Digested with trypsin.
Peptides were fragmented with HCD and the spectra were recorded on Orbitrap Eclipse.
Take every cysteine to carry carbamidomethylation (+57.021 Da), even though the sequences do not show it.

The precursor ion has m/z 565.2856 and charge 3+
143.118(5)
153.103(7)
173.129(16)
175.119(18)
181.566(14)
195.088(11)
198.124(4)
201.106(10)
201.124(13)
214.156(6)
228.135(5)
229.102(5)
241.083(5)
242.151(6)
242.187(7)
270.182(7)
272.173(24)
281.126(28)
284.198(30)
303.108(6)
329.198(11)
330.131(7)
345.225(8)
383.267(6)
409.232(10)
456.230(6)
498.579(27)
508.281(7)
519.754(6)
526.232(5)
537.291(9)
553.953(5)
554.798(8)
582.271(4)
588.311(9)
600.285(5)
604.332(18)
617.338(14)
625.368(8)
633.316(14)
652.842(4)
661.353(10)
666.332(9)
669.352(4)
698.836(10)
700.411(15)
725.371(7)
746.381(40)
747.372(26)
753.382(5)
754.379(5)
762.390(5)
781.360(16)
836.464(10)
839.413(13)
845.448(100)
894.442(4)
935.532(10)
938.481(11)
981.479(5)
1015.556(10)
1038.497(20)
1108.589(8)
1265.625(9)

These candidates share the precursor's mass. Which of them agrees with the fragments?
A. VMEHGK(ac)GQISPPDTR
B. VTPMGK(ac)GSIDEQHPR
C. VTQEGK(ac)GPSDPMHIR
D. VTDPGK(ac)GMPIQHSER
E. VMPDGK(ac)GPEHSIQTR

Result: B, VTPMGK(ac)GSIDEQHPR. Matching the b and y ions to the spectrum gives 2 for A, 14 for B, 4 for C, 3 for D and 2 for E.

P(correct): 0.99
Peak annotations: 175.12 y1, 272.17 y2, 409.23 y3, 537.29 y4, 666.33 y5, 781.36 y6, 894.44 y7, 981.48 y8, 1038.50 y9, 519.75 y9 2+, 1265.63 y11, 633.32 y11 2+, 698.84 y12 2+, 498.58 y13 3+, 201.12 b2, 173.13 a2, 270.18 a3, 456.23 internal-PMGK(ac), 600.29 internal-PMGK(ac)GS, 143.12 K(ac) immonium